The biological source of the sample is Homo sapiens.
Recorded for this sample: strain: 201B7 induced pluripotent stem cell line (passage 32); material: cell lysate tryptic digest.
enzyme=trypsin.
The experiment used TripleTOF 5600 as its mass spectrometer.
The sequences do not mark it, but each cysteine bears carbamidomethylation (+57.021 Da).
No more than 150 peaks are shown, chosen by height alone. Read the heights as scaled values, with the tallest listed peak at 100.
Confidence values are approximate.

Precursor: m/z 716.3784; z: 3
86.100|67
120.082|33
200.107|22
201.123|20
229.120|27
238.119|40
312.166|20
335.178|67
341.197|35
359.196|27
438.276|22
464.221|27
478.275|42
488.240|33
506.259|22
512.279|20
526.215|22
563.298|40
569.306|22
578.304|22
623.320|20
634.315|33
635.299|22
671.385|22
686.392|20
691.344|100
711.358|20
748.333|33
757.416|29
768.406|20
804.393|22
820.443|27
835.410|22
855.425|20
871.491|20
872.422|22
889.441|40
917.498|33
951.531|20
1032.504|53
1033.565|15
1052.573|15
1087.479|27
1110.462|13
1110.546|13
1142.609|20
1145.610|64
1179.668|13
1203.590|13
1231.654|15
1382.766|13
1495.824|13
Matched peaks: Imm-F 120.08 | y3 335.18 | y4 464.22 | b5-H2O 488.24 | b5 506.26 | b6 634.32 | y12-H2O++ 671.39 | y6 691.34 | y14++ 757.42 | b9-NH3 872.42 | b9 889.44 | y8 917.50 | y10 1145.61 | y14-H2O 1495.82
Proposed sequence: FSSALQPGTLLDLLQVEGMK
Match probability: 90%
Mods: none
Precursor mass error: -9.8 ppm
Share of listed intensity explained: 37%
Backbone bonds with an ion: 8 of 19
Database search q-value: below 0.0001
Protein match: Vacuolar protein sorting-associated protein 37C (VPS37C, A5D8V6)
Organism: Homo sapiens
Order not shown by the fragments: F1-L5, P7-T9, L11-D12, Q15-V16, G18-K20